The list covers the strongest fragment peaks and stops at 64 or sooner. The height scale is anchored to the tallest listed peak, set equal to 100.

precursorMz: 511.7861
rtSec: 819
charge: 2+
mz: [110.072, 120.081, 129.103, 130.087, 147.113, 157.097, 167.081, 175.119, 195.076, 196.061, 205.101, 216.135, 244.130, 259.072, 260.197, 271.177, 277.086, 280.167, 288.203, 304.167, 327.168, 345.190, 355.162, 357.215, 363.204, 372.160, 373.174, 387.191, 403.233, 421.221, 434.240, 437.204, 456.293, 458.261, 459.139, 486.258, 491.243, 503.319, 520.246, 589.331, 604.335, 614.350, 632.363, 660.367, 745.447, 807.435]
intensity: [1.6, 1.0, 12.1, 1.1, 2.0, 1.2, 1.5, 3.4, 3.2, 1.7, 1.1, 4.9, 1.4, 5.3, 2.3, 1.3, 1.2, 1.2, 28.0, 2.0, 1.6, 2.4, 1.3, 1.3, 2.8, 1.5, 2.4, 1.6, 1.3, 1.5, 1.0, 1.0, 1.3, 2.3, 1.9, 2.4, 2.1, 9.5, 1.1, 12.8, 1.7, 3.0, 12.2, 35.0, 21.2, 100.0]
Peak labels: imm F at 120.081, y1 at 175.119, b2 at 216.135, y2-NH3 at 271.177, y2 at 288.203, b3-H2O at 345.190, b3 at 363.204, internal-ASVD at 373.174, y3 at 403.233, b4 at 434.240, y5 at 589.331, y6 at 660.367, y7 at 807.435
Suggested sequence: SKFASVDIR, very strong
Modifications: none | Elemental formula: C45H75N13O14 | Explained intensity: 65% | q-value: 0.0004 | Precursor neutral mass: 1021.558 Da | Order taken from the database: S1-K2, S5-V6

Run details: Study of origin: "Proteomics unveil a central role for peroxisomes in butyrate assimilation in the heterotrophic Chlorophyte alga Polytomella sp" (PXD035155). Sample organism: Polytomella sp. SAG 198.80. Sample conditions: strain: SAG 198.80; material: cells; medium: HAP medium with acetate (1 gC/L); time: exponential growth phase. Digestion: trypsin. Instrument: Q Exactive HF.